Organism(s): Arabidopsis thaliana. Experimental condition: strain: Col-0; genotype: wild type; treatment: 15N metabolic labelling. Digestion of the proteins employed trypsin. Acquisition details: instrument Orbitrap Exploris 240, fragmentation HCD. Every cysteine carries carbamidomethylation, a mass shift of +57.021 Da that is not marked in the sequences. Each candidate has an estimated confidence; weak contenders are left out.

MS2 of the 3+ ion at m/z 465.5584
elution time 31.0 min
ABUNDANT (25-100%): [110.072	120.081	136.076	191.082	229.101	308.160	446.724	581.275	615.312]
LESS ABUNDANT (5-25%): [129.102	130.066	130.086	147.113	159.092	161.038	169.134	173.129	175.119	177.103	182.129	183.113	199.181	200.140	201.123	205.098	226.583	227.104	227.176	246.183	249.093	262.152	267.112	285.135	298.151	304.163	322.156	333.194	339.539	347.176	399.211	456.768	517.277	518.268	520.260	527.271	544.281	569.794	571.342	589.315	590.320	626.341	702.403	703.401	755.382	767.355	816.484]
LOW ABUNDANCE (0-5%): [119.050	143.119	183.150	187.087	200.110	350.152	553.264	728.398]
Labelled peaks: none
Top candidate: no confident match
Precursor neutral mass: 1393.653 Da